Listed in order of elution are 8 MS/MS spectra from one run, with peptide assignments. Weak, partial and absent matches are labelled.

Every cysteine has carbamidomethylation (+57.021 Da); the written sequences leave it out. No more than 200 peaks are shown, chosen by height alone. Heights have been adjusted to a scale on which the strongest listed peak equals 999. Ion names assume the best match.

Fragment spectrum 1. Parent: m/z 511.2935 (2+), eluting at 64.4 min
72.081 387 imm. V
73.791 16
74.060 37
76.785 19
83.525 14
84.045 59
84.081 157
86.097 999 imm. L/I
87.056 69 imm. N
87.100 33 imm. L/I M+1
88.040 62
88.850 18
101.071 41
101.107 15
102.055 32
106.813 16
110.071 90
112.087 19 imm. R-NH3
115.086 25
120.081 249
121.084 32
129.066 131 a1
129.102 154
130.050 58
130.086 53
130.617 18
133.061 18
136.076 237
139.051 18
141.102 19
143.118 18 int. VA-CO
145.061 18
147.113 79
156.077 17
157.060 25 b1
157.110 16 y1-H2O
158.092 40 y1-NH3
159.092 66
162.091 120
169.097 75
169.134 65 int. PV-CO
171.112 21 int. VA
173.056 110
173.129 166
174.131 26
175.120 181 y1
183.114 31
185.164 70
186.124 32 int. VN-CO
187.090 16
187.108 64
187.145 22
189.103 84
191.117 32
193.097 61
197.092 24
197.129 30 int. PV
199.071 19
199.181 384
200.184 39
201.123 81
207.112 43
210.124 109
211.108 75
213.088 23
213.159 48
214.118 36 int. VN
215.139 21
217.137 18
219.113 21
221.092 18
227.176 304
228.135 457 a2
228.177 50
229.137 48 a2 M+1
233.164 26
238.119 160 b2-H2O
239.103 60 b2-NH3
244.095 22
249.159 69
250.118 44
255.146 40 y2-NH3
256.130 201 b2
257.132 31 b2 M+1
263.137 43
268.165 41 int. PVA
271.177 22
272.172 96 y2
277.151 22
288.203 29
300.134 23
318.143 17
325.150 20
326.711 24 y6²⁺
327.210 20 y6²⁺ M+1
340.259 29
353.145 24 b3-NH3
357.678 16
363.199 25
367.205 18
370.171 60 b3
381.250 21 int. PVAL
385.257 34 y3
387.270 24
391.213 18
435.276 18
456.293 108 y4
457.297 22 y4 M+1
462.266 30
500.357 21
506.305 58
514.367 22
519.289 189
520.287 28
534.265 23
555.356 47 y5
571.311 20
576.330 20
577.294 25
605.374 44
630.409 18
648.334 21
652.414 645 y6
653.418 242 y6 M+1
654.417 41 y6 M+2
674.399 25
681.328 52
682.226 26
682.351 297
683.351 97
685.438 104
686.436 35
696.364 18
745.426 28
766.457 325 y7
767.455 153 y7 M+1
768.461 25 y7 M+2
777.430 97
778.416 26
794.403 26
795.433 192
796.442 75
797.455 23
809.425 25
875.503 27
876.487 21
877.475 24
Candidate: (ac)-NVNPVALPR
How sure: more likely than not, 65%
Other candidates: other, less likely, 35%

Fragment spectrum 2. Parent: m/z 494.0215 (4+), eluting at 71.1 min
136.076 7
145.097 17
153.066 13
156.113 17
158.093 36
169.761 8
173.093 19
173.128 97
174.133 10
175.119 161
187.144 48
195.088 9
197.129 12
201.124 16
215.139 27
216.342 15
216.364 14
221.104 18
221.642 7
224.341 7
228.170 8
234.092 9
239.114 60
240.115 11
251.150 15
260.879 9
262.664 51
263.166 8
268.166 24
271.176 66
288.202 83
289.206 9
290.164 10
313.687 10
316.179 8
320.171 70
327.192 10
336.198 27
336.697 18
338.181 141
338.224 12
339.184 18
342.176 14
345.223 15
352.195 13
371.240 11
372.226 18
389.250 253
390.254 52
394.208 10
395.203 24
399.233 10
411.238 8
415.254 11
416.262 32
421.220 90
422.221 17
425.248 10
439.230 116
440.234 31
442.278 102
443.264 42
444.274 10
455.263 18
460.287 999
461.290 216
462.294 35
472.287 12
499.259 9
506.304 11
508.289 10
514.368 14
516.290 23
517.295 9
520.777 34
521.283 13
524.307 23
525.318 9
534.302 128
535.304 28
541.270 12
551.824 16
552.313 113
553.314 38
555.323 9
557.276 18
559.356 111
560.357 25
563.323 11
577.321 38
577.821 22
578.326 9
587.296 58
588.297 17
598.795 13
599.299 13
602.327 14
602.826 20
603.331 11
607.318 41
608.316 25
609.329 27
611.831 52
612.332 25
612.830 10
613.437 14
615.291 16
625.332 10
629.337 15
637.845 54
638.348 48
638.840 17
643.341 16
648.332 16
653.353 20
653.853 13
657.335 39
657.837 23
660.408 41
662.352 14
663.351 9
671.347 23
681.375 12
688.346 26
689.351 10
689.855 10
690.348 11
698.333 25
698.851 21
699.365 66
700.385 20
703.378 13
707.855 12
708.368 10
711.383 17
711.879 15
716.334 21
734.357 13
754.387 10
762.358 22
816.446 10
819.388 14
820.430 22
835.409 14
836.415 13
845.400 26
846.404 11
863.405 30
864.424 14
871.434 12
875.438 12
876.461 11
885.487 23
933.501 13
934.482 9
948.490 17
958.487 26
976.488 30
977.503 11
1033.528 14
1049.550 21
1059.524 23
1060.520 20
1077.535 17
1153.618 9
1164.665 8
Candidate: none found

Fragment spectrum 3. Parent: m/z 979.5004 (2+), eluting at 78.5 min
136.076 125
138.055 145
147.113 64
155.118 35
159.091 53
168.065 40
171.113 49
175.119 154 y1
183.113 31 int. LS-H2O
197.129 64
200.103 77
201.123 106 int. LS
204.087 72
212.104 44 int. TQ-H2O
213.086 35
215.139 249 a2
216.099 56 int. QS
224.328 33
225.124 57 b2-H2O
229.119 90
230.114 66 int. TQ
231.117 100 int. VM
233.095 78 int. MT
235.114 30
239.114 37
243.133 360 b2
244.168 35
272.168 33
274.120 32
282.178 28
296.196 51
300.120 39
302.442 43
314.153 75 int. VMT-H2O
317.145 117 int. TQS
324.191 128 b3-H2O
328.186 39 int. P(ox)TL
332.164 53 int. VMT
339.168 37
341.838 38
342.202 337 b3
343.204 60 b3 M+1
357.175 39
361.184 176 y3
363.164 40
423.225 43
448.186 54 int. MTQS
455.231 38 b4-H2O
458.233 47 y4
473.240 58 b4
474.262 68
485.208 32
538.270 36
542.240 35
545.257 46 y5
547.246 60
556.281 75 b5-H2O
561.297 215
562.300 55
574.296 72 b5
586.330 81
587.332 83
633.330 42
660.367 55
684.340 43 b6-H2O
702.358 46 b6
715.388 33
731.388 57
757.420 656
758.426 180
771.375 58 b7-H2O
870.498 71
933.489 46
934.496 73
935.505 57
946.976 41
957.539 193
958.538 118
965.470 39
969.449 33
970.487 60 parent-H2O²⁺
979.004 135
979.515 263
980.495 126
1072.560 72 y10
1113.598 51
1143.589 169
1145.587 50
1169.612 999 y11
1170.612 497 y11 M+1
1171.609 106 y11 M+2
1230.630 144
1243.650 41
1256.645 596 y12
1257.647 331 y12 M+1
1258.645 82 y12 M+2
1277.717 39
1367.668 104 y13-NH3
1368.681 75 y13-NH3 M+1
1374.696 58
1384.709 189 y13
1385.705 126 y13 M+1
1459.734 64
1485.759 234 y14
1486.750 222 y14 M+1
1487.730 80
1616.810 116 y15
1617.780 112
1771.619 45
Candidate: EIVMTQSPP(ox)TLSLSPGER
How sure: about even, 60%
Other candidates: other, about even, 40%

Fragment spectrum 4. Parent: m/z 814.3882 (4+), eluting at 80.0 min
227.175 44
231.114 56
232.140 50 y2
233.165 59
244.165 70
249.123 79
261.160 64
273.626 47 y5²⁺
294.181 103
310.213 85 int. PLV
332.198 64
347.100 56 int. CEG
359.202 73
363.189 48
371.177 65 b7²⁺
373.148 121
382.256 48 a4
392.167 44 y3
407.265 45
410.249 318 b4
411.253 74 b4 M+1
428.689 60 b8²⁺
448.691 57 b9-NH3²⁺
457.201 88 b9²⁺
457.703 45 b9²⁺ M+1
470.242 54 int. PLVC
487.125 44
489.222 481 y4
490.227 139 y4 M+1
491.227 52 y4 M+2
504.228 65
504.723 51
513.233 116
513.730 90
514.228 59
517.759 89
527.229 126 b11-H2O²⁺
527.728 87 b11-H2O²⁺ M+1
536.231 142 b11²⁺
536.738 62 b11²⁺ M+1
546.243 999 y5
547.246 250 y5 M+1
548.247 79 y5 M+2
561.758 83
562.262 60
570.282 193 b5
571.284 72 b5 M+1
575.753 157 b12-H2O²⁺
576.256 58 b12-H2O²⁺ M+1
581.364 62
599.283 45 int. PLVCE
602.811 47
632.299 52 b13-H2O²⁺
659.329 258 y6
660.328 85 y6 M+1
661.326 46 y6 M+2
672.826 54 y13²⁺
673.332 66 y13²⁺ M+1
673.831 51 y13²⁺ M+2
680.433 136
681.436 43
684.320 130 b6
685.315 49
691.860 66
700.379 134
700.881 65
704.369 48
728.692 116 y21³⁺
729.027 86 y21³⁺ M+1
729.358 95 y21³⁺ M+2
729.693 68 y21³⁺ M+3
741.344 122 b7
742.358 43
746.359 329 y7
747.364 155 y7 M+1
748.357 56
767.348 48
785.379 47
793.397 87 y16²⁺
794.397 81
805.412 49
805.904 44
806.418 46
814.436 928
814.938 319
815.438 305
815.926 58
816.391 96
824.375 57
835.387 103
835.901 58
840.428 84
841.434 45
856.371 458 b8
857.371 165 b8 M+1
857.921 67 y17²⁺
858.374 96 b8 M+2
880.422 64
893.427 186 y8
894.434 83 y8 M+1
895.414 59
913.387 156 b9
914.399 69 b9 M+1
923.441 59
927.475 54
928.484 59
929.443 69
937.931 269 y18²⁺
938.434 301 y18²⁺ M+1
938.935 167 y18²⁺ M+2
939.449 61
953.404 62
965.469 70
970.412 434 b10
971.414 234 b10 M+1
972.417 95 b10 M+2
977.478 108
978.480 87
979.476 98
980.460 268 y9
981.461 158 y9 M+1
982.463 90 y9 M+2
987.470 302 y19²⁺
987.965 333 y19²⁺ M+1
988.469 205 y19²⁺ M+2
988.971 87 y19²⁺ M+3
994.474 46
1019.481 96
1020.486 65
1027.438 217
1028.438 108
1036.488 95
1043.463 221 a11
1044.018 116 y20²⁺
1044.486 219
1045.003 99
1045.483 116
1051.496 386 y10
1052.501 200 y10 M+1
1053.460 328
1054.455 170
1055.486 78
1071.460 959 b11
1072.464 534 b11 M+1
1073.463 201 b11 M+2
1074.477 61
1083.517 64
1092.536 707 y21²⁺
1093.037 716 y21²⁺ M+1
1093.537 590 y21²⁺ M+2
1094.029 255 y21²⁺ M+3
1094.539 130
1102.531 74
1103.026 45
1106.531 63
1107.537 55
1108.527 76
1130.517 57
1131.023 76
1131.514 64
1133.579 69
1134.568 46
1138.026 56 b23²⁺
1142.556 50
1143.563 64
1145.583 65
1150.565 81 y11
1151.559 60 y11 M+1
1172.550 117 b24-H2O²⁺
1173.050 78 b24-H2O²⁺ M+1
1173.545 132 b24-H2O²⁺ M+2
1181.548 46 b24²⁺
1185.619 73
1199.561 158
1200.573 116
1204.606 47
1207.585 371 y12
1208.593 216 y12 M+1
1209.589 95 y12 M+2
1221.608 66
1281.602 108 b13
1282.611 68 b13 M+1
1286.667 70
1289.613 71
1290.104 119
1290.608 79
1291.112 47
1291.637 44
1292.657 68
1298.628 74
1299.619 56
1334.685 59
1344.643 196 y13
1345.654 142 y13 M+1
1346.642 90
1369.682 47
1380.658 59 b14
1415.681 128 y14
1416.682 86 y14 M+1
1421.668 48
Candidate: (+26)-RGGICNGDGGTPLVCEGLAHGVASFSLGPCGR
How sure: about even, 60%
Other candidates: other, about even, 40%

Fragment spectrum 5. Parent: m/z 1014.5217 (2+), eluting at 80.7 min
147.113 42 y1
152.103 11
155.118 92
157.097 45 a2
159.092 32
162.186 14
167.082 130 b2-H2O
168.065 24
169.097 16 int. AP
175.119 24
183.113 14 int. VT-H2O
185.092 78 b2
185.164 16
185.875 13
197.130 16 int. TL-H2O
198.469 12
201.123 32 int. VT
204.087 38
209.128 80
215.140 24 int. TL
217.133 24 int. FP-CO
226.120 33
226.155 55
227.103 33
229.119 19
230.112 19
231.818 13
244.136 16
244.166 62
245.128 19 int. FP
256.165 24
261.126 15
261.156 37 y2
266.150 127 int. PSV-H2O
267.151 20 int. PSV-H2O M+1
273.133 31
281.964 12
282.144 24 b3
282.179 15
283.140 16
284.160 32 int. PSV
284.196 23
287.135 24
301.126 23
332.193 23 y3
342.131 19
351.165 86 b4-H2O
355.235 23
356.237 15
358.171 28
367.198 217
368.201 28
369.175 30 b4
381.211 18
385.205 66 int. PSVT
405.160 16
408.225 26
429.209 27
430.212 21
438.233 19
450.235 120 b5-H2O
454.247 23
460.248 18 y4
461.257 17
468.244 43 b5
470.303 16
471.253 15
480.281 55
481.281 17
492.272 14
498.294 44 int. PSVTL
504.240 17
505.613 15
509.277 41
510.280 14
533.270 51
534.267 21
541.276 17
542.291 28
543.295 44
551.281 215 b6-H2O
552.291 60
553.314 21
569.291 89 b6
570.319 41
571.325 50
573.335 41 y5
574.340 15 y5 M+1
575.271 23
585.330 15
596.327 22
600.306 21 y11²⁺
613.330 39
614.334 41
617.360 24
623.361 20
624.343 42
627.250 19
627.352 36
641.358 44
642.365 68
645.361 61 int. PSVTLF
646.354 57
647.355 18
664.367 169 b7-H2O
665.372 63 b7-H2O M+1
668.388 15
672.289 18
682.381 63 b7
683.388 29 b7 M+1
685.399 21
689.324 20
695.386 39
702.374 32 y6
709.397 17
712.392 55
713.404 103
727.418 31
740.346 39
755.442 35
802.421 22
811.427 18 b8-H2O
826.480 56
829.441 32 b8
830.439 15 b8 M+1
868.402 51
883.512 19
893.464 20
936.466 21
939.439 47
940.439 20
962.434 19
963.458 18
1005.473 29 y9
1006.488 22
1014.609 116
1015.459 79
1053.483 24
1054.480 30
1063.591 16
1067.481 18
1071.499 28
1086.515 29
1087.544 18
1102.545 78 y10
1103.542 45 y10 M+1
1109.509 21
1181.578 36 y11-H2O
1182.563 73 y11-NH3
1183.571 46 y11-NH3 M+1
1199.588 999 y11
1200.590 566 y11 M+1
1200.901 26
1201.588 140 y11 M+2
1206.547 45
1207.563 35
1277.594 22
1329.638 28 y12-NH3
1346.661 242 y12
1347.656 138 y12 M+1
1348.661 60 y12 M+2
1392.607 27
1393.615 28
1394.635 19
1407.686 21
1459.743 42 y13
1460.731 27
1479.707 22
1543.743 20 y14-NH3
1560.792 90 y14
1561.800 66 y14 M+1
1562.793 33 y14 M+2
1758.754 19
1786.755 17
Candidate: (ac)-AAPSVTLFPPSSEELQANK
How sure: highly likely, 90%
Other candidates: n/a

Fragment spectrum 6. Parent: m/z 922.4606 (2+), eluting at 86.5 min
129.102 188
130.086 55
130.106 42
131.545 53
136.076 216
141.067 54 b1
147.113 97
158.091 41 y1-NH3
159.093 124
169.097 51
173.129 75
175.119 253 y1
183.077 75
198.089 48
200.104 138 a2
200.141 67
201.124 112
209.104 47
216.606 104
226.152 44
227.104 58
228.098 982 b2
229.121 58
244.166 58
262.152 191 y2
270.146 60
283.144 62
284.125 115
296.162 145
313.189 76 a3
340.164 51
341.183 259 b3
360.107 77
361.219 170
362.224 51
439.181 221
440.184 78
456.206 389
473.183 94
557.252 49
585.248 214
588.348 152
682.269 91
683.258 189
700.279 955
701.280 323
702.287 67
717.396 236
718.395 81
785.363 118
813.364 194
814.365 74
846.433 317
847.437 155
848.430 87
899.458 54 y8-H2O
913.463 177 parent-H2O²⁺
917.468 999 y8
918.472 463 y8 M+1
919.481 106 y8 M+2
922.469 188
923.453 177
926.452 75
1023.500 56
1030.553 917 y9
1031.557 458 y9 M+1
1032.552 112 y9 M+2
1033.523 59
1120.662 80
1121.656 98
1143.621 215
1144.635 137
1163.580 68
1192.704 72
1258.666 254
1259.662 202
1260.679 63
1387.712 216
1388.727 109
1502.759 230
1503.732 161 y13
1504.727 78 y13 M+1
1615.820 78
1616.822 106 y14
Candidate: (+26)-NSISDDRLETQSLPSR
How sure: about even, 40%
Other candidates: other, about even, 60%

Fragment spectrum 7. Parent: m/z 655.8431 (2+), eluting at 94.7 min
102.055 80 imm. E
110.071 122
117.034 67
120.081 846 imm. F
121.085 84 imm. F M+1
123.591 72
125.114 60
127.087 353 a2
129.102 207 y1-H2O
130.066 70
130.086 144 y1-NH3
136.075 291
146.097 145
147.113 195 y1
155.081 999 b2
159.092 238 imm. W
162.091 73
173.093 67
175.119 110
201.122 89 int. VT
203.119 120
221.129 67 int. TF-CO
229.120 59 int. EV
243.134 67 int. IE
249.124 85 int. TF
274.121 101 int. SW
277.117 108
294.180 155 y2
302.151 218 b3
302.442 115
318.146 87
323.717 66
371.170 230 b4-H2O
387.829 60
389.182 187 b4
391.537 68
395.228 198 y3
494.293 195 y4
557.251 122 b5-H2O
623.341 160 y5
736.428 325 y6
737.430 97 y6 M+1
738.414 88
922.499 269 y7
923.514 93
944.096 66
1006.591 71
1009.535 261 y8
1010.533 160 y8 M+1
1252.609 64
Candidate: (+26)-AGFSWIEVTFK
How sure: highly likely, 90%
Other candidates: n/a

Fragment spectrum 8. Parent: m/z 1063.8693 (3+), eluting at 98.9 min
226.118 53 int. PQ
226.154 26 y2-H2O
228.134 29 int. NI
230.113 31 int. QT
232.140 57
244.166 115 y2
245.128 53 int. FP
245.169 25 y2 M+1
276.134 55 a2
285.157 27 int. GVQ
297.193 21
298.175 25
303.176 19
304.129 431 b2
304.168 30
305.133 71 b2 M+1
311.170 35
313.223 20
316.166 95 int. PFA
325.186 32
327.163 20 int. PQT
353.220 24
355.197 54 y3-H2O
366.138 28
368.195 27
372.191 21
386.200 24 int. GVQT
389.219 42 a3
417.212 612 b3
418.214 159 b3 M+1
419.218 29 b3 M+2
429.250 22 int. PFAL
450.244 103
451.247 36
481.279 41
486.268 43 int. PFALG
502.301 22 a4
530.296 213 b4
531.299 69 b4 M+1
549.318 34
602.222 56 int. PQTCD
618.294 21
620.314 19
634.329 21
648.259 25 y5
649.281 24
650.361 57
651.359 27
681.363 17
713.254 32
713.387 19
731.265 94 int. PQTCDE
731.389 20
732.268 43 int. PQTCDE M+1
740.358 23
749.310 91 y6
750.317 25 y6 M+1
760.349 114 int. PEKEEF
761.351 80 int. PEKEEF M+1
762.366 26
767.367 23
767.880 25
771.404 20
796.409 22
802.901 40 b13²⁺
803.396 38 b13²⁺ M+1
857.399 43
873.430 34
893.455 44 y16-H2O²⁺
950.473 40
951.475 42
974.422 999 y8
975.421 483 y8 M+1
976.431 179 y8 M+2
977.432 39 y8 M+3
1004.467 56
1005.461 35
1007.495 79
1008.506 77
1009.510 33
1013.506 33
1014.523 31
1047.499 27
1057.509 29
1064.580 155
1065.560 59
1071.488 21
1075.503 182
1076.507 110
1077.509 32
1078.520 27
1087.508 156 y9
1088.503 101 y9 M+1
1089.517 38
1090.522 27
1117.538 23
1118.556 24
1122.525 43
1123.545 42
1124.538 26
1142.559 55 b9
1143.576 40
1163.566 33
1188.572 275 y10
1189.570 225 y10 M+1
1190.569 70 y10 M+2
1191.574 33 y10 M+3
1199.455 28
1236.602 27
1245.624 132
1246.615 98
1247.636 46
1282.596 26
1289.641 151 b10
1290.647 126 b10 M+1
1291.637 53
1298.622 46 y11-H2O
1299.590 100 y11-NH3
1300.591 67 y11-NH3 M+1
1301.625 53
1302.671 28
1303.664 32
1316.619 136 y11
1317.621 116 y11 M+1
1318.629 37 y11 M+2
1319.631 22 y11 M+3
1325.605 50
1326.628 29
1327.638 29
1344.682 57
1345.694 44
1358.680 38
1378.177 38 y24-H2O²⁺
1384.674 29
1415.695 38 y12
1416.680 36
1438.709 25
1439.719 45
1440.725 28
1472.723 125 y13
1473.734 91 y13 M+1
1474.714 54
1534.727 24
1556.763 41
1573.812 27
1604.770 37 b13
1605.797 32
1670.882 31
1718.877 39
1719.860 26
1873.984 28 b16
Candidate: (+26)-YNILPEKEEFPFALGVQTLPQTCDEPK
How sure: highly likely, 90%
Other candidates: n/a

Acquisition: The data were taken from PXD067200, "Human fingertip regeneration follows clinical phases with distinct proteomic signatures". Organism of origin: Homo sapiens. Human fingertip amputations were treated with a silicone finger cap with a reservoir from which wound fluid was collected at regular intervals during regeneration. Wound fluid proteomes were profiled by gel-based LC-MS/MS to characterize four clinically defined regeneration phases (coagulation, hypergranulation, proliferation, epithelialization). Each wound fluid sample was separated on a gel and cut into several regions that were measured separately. Sample conditions: material: wound fluid; clinical group: fingertip amputation wound; treatment: silicone finger cap. The protease here was trypsin. The mass spectrometer was Q Exactive HF.